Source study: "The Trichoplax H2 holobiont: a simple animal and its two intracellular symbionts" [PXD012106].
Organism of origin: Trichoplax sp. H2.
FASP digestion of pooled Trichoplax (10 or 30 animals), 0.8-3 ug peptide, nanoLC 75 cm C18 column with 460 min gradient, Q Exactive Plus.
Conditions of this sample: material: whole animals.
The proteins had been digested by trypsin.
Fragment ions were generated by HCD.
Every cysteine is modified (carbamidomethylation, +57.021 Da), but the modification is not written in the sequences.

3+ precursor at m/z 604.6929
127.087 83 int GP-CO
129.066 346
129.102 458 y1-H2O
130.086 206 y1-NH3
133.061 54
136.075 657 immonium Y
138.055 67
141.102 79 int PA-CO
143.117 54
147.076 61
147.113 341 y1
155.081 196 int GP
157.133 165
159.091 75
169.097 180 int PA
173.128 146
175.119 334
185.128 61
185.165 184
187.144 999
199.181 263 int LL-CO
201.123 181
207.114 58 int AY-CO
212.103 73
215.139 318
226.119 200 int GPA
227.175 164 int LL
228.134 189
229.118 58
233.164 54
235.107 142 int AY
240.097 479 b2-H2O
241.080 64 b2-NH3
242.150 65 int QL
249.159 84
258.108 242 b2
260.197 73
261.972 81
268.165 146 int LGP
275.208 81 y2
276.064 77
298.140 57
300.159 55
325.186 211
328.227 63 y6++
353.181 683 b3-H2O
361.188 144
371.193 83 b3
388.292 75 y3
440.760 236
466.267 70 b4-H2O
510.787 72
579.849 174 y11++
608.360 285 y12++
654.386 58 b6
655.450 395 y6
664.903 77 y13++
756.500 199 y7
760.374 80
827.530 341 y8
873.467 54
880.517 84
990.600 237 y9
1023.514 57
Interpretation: EQLLLGPAYATPAVLKK 99%
Elemental formula: C85H142N20O23
Monoisotopic mass: 1811.0557 Da
Mass error: +0.7 ppm
Matched intensity: 59%
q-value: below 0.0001
Protein match: acetyl-CoA C-acyltransferase (TRIADDRAFT_50073, B3RSZ4)
Stretches of unproven order: E1-Q2, P7-A8, P12-V14